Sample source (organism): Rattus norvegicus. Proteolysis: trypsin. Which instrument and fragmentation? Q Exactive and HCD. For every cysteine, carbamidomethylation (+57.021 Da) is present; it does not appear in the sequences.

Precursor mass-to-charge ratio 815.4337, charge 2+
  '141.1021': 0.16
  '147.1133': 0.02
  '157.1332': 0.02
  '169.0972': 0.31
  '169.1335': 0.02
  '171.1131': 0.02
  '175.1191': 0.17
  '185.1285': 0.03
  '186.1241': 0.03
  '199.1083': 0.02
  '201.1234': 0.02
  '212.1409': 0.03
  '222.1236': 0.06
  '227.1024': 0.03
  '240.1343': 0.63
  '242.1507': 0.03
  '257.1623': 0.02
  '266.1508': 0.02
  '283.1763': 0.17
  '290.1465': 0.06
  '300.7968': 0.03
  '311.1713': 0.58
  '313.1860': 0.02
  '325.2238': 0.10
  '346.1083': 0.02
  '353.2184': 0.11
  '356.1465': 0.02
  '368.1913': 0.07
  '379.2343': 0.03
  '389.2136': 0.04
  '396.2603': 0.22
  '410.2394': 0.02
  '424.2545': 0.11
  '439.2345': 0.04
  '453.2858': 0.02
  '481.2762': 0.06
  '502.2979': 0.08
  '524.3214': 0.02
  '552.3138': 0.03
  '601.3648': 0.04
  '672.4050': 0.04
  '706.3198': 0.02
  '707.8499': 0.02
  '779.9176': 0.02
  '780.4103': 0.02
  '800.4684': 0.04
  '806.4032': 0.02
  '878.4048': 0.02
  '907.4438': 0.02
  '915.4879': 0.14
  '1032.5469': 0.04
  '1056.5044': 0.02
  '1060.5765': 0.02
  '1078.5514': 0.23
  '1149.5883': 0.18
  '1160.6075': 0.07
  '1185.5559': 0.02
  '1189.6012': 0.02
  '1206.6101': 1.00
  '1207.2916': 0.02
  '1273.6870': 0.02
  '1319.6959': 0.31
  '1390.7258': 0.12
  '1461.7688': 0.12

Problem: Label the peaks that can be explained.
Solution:
mz,ion
175.1191,y1 +R
290.1465,y2 +D
389.2136,y3 +V
502.2979,y4 +L
601.3648,y5 +V
672.4050,y6 +A
800.4684,y7 +Q
915.4879,y8 +S[Formyl]
1078.5514,y9 +Y
1149.5883,y10 +A
1206.6101,y11 +G
1319.6959,y12 +I
1390.7258,y13 +A
1461.7688,y14 +A
779.9176,y15^2 +P
169.0972,b2 +AP
240.1343,b3 +A
311.1713,b4 +A
424.2545,b5 +I
481.2762,b6 +G
552.3138,b7 +A
222.1236,b3-H2O
141.1021,a2
212.1409,a3
283.1763,a4
396.2603,a5
524.3214,a7
157.1332,int AI-CO
171.1131,int IG
185.1285,int AI
242.1507,int AIG
313.1860,int AAIG
353.2184,int PAAI
410.2394,int PAAIG

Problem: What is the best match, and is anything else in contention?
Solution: APAAIGAYS[Formyl]QAVLVDR (90%)

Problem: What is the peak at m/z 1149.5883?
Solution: m/z 1149.5883 is identified as y10, representing the last 10 residues (AYSQAVLVDR), charge 1+.